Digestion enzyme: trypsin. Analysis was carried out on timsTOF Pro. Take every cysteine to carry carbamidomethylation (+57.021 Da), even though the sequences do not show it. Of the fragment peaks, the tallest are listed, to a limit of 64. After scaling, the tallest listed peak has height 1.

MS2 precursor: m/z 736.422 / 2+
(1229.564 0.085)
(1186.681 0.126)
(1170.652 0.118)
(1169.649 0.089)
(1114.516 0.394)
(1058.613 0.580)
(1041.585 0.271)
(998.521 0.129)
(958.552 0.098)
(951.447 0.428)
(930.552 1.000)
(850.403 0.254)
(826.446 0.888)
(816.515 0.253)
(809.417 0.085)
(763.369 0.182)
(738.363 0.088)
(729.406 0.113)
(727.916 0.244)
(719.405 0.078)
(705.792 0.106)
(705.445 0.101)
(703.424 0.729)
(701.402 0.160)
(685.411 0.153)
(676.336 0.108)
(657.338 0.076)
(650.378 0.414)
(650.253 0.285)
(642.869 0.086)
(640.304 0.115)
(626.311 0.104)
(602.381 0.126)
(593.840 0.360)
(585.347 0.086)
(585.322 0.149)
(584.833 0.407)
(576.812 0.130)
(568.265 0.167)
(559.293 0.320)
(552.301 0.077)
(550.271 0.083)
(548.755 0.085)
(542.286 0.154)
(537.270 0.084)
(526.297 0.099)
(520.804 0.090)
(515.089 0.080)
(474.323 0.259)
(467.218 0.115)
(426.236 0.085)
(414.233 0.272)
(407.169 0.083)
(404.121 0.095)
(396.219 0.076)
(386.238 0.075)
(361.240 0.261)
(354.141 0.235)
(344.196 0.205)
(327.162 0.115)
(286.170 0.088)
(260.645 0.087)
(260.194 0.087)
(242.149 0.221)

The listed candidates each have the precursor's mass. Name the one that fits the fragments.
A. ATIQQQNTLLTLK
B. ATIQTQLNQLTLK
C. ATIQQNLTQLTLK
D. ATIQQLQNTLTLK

ATIQQNLTQLTLK, labeled C. Compare the matched b and y ions: 11 for A, 10 for B, 14 for C and 11 for D.

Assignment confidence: 99%
Ions assigned:
242.149 int. IQ
260.194 y2
286.170 b3
361.240 y3
386.238 a4
396.219 b4-H2O
414.233 b4
474.323 y4
520.804 y9-H2O++
542.286 b5
584.833 y10-H2O++
585.322 y10-NH3++
585.347 y5-NH3
593.840 y10++
602.381 y5
650.378 y11++
685.411 y6-H2O
703.424 y6
727.916 precursor-NH3++
816.515 y7
930.552 y8
998.521 b9
1041.585 y9-NH3
1058.613 y9
1169.649 y10-NH3
1170.652 y10-NH3 isotope
1186.681 y10